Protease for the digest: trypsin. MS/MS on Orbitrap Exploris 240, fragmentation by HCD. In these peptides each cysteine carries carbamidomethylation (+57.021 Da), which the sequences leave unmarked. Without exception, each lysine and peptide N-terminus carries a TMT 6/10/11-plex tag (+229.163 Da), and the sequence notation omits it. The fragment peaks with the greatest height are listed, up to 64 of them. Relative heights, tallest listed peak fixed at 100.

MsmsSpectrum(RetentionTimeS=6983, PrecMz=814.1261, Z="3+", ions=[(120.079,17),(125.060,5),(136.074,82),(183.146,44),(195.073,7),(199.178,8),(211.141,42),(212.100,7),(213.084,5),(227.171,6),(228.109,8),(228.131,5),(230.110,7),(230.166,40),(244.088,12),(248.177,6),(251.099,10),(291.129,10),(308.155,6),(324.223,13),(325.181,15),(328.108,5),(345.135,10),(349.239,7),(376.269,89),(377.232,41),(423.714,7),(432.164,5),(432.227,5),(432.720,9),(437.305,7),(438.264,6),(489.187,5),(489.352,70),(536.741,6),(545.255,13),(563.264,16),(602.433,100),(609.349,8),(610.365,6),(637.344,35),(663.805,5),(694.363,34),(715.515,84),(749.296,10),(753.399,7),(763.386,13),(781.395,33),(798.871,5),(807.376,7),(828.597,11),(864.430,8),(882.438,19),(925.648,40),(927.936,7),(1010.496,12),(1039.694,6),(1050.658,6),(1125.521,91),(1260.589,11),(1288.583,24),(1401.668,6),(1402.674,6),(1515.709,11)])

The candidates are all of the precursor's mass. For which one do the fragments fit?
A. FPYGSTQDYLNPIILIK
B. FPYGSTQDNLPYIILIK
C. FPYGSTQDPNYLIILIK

FPYGSTQDYLNPIILIK, option A. A count of matched b and y ions gives 16 for A, 11 for B and 11 for C.

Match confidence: confident, 99%
Fragment assignments: 376.269 -> y1, 489.352 -> y2, 602.433 -> y3, 715.515 -> y4, 828.597 -> y5, 925.648 -> y6, 1039.694 -> y7, 377.232 -> b1, 637.344 -> b3, 694.363 -> b4, 781.395 -> b5, 882.438 -> b6, 1010.496 -> b7, 1125.521 -> b8, 1288.583 -> b9, 1401.668 -> b10, 1515.709 -> b11, 763.386 -> b5-H2O, 864.430 -> b6-H2O, 349.239 -> a1, 609.349 -> a3, 753.399 -> a5, 1260.589 -> a9, 183.146 -> internal-PI-CO, 199.178 -> internal-II-CO, 211.141 -> internal-PI, 212.100 -> internal-NP, 227.171 -> internal-II, 228.131 -> internal-LN, 230.110 -> internal-TQ, 244.088 -> internal-QD, 324.223 -> internal-PII, 325.181 -> internal-LNP, 345.135 -> internal-TQD, 432.164 -> internal-STQD, 437.305 -> internal-PIIL, 438.264 -> internal-LNPI, 120.079 -> immonium F, 136.074 -> immonium Y, 230.166 -> intact tag, 1402.674 -> b10 isotope